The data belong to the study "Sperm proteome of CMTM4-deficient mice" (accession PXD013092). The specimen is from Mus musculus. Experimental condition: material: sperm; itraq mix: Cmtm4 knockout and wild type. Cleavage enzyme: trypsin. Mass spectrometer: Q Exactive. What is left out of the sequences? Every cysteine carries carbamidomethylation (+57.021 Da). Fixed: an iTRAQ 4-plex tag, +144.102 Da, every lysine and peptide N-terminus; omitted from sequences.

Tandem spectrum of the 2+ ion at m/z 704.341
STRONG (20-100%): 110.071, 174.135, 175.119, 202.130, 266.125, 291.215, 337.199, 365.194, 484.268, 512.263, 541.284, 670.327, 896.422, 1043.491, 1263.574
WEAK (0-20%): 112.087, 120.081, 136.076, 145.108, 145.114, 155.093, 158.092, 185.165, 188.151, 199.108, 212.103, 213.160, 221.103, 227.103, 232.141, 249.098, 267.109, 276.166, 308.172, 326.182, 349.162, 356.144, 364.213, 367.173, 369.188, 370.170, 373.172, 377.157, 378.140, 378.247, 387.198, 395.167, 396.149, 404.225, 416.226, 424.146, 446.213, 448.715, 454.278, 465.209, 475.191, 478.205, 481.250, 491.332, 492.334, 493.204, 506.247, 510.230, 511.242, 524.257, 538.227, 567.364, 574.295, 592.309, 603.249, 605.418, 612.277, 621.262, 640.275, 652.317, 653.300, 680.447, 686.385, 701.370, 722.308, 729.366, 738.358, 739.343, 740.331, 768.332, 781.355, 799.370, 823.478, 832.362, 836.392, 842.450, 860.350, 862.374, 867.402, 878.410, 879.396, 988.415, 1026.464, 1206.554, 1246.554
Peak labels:
175.12,y1 +R
276.17,y2 +T
404.23,y3 +Q
541.28,y4 +H
670.33,y5 +E
799.37,y6 +E
896.42,y7 +P
448.72,y7 2+
1043.49,y8 +F
1206.55,y9 +Y
202.13,b1 +G
365.19,b2 +Y
512.26,b3 +F
738.36,b5 +PE
867.40,b6 +E
158.09,y1-NH3
387.20,y3-NH3
524.26,y4-NH3
652.32,y5-H2O
653.30,y5-NH3
781.36,y6-H2O
878.41,y7-H2O
879.40,y7-NH3
1026.46,y8-NH3
174.14,a1
337.20,a2
484.27,a3
199.11,internal PE-CO
227.10,internal PE
249.10,internal EH-H2O
266.13,internal HQ
267.11,internal EH
349.16,internal HQT-H2O
356.14,internal PEE
367.17,internal HQT
377.16,internal EHQ-H2O
378.14,internal EEH-H2O
395.17,internal EHQ
396.15,internal EEH
493.20,internal PEEH
621.26,internal PEEHQ
722.31,internal PEEHQT
110.07,H immonium
112.09,R-NH3 immonium
120.08,F immonium
136.08,Y immonium
145.11,cleaved tag
First choice: GYFPEEHQTR (firm, 99%)
PTMs: only the fixed ones
Calculated monoisotopic mass: 1406.6701 Da
Intensity explained: 73%
Backbone bonds with an ion: 9 of 9
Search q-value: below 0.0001
Protein: Disintegrin and metalloproteinase domain-containing protein 7 (Adam7, O35227)
Taxon: Mus musculus
Order not fixed by the main ion series: none